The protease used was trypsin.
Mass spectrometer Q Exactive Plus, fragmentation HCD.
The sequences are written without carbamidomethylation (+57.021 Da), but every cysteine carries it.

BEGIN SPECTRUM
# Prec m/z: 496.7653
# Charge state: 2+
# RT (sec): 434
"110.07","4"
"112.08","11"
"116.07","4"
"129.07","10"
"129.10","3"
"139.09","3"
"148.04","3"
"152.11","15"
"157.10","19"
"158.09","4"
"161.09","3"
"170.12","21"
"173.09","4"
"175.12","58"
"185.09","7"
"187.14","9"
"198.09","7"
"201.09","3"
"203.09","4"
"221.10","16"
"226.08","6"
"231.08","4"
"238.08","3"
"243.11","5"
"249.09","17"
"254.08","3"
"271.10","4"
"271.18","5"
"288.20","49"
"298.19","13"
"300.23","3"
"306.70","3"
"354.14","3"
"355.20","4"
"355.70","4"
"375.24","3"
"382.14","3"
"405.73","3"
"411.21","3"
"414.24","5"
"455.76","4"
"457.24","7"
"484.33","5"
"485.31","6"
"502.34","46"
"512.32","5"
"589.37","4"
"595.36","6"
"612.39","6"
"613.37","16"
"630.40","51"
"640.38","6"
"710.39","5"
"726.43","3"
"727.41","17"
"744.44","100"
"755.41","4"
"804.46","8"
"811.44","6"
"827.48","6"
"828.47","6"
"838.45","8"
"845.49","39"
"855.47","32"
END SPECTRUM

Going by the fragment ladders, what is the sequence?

At charge 2+, a precursor m/z of 496.7653 gives a neutral mass of 991.516 Da.

y ions read from the C-terminal end; the starting point is water plus a proton (19.018):
y1 175.12: +156.10 = R
y2 288.20: +113.08 = L/I
y 502.34: +214.14 = a gap that could be L/I + T
y 630.40: +128.06 = Q
y 744.44: +114.04 = N
y 845.49: +101.05 = T
What is left from the last y ion to MH+: 147.03 = M(+15.99)

These singly charged ions give only part of the sequence: M[+15.9949]TNQ[214.14 Da]LR. Each L may be isoleucine.

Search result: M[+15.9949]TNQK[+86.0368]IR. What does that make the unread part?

The gap of 214.14 is K[+86.0368], calculated 214.132.
The peptide's calculated mass is 991.512 Da.

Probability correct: 0.90
Identified fragments:
m/z 175.12: y(1) +R
m/z 288.20: y(2) +I
m/z 502.34: y(3) +K[+86.0368]
m/z 630.40: y(4) +Q
m/z 744.44: y(5) +N
m/z 845.49: y(6) +T
m/z 249.09: b(2) +M[+15.9949]T
m/z 158.09: y(1)-NH3
m/z 271.18: y(2)-NH3
m/z 484.33: y(3)-H2O
m/z 485.31: y(3)-NH3
m/z 612.39: y(4)-H2O
m/z 613.37: y(4)-NH3
m/z 727.41: y(5)-NH3
m/z 827.48: y(6)-H2O
m/z 414.24: y(6)-H2O 2+
m/z 185.09: b(2)-CH4SO
m/z 231.08: b(2)-H2O
m/z 221.10: a(2)
m/z 243.11: NQ internal
m/z 457.24: NQK[+86.0368] internal